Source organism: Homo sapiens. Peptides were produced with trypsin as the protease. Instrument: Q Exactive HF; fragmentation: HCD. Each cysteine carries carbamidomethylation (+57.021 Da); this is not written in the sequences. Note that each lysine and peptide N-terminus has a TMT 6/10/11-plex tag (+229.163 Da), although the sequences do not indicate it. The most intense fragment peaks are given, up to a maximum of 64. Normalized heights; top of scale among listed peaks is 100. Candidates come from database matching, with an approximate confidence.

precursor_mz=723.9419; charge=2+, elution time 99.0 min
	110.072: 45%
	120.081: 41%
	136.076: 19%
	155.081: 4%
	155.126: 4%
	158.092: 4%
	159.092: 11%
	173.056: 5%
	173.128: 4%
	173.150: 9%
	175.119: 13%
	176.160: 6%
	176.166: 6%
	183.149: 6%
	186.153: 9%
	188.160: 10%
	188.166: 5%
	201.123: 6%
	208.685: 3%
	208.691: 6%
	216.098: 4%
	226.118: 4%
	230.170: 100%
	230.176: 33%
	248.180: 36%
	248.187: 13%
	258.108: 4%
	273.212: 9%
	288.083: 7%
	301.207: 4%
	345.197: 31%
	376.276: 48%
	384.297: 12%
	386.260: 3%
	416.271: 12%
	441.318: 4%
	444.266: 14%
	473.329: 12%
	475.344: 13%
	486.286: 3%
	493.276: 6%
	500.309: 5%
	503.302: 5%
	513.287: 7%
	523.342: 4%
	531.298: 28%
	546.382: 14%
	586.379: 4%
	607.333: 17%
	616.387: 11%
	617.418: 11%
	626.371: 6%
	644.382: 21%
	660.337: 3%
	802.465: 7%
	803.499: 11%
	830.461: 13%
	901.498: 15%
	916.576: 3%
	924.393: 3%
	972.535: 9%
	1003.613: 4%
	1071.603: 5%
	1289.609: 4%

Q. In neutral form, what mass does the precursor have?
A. The m/z less the proton mass (1.00728), all multiplied by 2, is 1445.869 Da.

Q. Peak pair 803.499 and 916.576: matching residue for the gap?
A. The residue mass of leucine or isoleucine (L/I) is 113.084, which matches the gap of 113.077.

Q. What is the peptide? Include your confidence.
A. DVSLWAAVK (99%)

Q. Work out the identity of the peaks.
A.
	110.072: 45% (none)
	120.081: 41% (none)
	136.076: 19% (none)
	155.081: 4% (none)
	155.126: 4% (none)
	158.092: 4% (none)
	159.092: 11% (immonium W)
	173.056: 5% (none)
	173.128: 4% (none)
	173.150: 9% (none)
	175.119: 13% (none)
	176.160: 6% (none)
	176.166: 6% (none)
	183.149: 6% (none)
	186.153: 9% (none)
	188.160: 10% (none)
	188.166: 5% (none)
	201.123: 6% (none)
	208.685: 3% (none)
	208.691: 6% (none)
	216.098: 4% (none)
	226.118: 4% (none)
	230.170: 100% (whole tag)
	230.176: 33% (none)
	248.180: 36% (none)
	248.187: 13% (none)
	258.108: 4% (none)
	273.212: 9% (none)
	288.083: 7% (none)
	301.207: 4% (none)
	345.197: 31% (b1)
	376.276: 48% (y1)
	384.297: 12% (none)
	386.260: 3% (none)
	416.271: 12% (a2)
	441.318: 4% (none)
	444.266: 14% (b2)
	473.329: 12% (none)
	475.344: 13% (y2)
	486.286: 3% (none)
	493.276: 6% (none)
	500.309: 5% (none)
	503.302: 5% (a3)
	513.287: 7% (b3-H2O)
	523.342: 4% (none)
	531.298: 28% (b3)
	546.382: 14% (y3)
	586.379: 4% (none)
	607.333: 17% (none)
	616.387: 11% (a4)
	617.418: 11% (y4)
	626.371: 6% (b4-H2O)
	644.382: 21% (b4)
	660.337: 3% (none)
	802.465: 7% (a5)
	803.499: 11% (y5)
	830.461: 13% (b5)
	901.498: 15% (b6)
	916.576: 3% (y6)
	924.393: 3% (none)
	972.535: 9% (b7)
	1003.613: 4% (y7)
	1071.603: 5% (b8)
	1289.609: 4% (none)

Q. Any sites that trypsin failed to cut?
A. None present.

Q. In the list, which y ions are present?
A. y1, y2, y3, y4, y5, y6 and y7.